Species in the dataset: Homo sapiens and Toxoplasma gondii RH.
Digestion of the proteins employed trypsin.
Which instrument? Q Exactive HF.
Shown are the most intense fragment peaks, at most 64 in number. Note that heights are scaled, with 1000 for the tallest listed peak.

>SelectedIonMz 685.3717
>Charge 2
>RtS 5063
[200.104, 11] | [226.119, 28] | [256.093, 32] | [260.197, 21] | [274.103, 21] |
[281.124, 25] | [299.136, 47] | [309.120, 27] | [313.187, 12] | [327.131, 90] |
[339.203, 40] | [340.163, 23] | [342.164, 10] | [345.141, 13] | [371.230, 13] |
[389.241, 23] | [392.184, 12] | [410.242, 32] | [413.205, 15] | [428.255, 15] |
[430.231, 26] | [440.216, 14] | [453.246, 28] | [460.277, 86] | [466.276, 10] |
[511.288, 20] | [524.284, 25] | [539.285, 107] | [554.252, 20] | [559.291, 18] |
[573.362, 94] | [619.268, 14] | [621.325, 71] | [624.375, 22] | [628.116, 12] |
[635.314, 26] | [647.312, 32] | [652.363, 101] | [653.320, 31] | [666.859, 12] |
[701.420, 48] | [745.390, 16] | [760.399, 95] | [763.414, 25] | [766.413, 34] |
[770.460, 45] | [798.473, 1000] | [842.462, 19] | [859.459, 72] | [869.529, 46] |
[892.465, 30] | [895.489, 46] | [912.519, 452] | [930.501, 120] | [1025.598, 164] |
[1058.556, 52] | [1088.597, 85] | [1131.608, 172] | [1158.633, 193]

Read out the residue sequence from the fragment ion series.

A precursor at m/z 685.3717 with charge 2+ means a neutral mass of 1368.729 Da.

Take water plus a proton (19.018) as the start and read the y series from the C-terminus:
y2 260.197: +241.179 = a gap that may be K + L/I (this step gives no order)
y3 389.241: +129.044 = E
y4 460.277: +71.036 = A
y5 573.362: +113.085 = L/I
y6 701.420: +128.058 = Q
y7 798.473: +97.053 = P
y8 912.519: +114.046 = N
y9 1025.598: +113.079 = L/I
Gap from the last y ion to MH+: 344.14 = a gap that this step does not resolve

The b ions, taken from the N-terminus, build up from a proton (1.007):
b ion 274.103: +273.096 = a gap that may be C(+57.02) + L/I, or S + W (this step gives no order)
b ion 345.141: +71.038 = A

From these steps alone: [273.096 Da]ALNPQLAE[241.179 Da]. L is written for L/I.

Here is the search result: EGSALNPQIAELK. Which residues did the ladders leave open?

EGS weighs 273.096, for the gap of 273.096.
LK weighs 241.179, for the gap of 241.179.
The whole peptide comes to 1368.725 Da, against 1368.729 measured.

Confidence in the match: 0.99
Ion assignments: int(PQ) at 226.119, b3-H2O at 256.093, y2 at 260.197, b3 at 274.103, int(QIA) at 313.187, b4-H2O at 327.131, int(PQI) at 339.203, int(NPQ) at 340.163, b4 at 345.141, y3-H2O at 371.230, y3 at 389.241, int(PQIA) at 410.242, b5-H2O at 440.216, int(LNPQ) at 453.246, y4 at 460.277, int(PQIAE) at 539.285, b6-H2O at 554.252, y5 at 573.362, int(PQIAEL) at 652.363, y6 at 701.420, y7 at 798.473, y8-NH3 at 895.489, y8 at 912.519, y9 at 1025.598